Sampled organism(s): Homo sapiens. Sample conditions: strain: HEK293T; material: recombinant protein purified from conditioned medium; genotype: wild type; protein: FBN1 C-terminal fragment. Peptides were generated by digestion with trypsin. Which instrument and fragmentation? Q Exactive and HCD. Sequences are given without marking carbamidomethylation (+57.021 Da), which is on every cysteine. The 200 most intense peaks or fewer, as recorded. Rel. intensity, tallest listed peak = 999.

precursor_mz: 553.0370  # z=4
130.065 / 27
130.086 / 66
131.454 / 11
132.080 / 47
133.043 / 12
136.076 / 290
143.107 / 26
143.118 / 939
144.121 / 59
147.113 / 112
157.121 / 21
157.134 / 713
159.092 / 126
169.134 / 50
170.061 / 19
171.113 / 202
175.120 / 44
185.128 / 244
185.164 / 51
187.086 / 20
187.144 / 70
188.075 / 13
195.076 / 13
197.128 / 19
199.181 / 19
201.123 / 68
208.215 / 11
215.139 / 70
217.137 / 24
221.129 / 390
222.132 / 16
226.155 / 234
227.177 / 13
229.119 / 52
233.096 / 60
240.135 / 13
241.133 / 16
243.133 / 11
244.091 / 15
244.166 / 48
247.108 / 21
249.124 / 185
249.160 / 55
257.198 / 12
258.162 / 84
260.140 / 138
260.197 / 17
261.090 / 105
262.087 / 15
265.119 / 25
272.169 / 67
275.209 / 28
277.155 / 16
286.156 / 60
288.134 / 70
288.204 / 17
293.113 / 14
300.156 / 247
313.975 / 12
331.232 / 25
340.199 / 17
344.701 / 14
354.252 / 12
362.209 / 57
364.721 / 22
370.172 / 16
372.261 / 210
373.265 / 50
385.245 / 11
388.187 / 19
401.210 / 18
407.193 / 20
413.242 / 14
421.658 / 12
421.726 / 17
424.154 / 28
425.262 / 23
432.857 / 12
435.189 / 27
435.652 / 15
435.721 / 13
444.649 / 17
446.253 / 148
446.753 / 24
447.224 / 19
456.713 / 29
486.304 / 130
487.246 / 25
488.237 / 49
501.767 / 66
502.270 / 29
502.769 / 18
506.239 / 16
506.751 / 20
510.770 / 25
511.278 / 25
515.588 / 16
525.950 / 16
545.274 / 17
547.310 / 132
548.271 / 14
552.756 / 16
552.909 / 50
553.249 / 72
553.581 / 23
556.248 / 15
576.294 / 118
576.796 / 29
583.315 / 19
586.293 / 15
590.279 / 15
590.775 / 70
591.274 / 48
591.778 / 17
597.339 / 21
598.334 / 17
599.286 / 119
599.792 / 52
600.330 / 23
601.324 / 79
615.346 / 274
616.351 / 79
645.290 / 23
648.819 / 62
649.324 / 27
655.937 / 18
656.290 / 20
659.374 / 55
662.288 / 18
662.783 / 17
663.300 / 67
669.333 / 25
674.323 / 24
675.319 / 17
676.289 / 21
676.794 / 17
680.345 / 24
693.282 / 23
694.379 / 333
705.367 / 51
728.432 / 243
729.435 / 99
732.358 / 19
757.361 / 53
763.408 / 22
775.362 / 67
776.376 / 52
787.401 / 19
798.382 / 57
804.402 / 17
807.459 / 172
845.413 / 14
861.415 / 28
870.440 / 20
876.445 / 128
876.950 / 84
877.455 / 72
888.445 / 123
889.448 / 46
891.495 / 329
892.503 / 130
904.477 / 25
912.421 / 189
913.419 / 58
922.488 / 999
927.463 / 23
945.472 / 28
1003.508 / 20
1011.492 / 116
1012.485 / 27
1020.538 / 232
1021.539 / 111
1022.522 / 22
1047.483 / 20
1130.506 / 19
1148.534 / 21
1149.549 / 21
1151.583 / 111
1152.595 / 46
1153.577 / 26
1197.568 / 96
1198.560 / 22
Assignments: 130.086 = y_1-NH3; 136.076 = immonium Y; 143.118 = a_2; 144.121 = a_2 iso1; 147.113 = y_1; 159.092 = immonium W; 171.113 = b_2; 244.166 = a_3; 257.198 = y_2-H2O; 275.209 = y_2; 340.199 = internal NPK; 354.252 = y_3-H2O; 364.721 = y_6^2; 372.261 = y_3; 373.265 = y_3 iso1; 424.154 = internal MEY; 446.253 = y_7^2; 446.753 = y_7^2 iso1; 486.304 = y_4; 488.237 = internal KEET; 501.767 = y_8-H2O^2; 502.270 = y_8-H2O^2 iso1; 502.769 = y_8-H2O^2 iso2; 510.770 = y_8^2; 545.274 = internal TWKE; 576.294 = y_9^2; 576.796 = y_9^2 iso1; 586.293 = b_10-H2O^2; 597.339 = y_5-H2O; 615.346 = y_5; 616.351 = y_5 iso1; 680.345 = y_16^3; 728.432 = y_6; 729.435 = y_6 iso1; 876.445 = y_14^2; 876.950 = y_14^2 iso1; 877.455 = y_14^2 iso2; 891.495 = y_7; 892.503 = y_7 iso1; 927.463 = b_8-H2O; 945.472 = b_8; 1003.508 = y_8-NH3; 1011.492 = y_16-NH3^2; 1020.538 = y_8; 1021.539 = y_8 iso1; 1151.583 = y_9; 1152.595 = y_9 iso1
Candidate: GITWKEETLMEYLENPKK, 0.99
Matched intensity: 39%
Bonds covered: 12 of 17
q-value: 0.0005
Protein match: Cytochrome c (CYCS, P00004)
Protein positions: 57-74
Protein's organism: Equus caballus
Order not shown by the fragments: G1-I2, T3-W4, K5-T8
Likely interfering peptide: TFLVWVNEEDHLR (3+, m/z 553.28): 175.120 = y_1; 249.124 = b_2; 288.204 = y_2; 362.209 = b_3; 425.262 = y_3; 669.333 = y_5; 912.421 = y_7; 1197.568 = y_9